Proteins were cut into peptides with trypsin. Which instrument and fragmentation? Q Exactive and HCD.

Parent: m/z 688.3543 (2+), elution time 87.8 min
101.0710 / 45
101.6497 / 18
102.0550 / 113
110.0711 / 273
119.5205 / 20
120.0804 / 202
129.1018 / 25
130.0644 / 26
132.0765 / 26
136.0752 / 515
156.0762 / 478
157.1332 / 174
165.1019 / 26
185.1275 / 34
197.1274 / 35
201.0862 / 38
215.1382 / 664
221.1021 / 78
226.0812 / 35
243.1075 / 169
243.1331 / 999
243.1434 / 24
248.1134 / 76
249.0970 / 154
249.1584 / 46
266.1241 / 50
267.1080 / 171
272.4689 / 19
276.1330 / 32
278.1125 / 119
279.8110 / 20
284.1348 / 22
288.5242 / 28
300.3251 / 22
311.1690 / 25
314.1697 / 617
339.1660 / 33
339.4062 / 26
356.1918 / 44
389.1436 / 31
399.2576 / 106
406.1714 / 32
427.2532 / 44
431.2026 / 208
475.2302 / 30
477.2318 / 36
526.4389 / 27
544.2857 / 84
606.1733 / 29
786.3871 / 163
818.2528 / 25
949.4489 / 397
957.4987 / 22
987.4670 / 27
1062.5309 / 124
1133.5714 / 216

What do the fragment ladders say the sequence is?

The precursor appears at m/z 688.3543 with charge 2+; its neutral mass is 1374.694 Da.

y ions, from the C-terminus, starting at water plus a proton (19.018):
y1 156.0762: +137.0584 = H
y2 284.1348: +128.0586 = Q
y3 431.2026: +147.0678 = F
y4 544.2857: +113.0831 = L/I
y6 786.3871: +242.1014 = tentatively N + Q, order unknown
y7 949.4489: +163.0618 = Y
y8 1062.5309: +113.0820 = L/I
y9 1133.5714: +71.0405 = A
Last y ion to whole peptide (MH+): 242.13 = tentatively E + L/I, or K + N, order unknown

b series read N-terminus first; origin at a proton (1.007):
b2 243.1331: +242.1258 = tentatively E + L/I, or K + N, order unknown
b3 314.1697: +71.0366 = A
b4 427.2532: +113.0835 = L/I

So far the sequence reads [242.1258 Da]ALY[242.1014 Da]LFQH, with masses in place of the unread parts. Mass does not tell L from I, so L stands for either.

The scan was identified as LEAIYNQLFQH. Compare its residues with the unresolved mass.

242.1258 Da is LE, whose residues add up to 242.127.
242.1014 Da is NQ, whose residues add up to 242.102.
Total: 1374.693 Da calculated, 1374.694 Da from the precursor.

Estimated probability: 99%
Fragment matches: 101.0710: imm Q | 102.0550: imm E | 110.0711: imm H | 120.0804: imm F | 136.0752: imm Y | 156.0762: y1 | 157.1332: AI-CO internal | 185.1275: AI internal | 201.0862: EA internal | 215.1382: a2 | 243.1075: NQ internal | 243.1331: b2 | 266.1241: y2-H2O | 267.1080: y2-NH3 | 276.1330: FQ internal | 278.1125: YN internal | 284.1348: y2 | 314.1697: b3 | 356.1918: NQL internal | 399.2576: a4 | 406.1714: YNQ internal | 427.2532: b4 | 431.2026: y3 | 475.2302: y7++ | 477.2318: EAIY internal | 544.2857: y4 | 786.3871: y6 | 949.4489: y7 | 1062.5309: y8 | 1133.5714: y9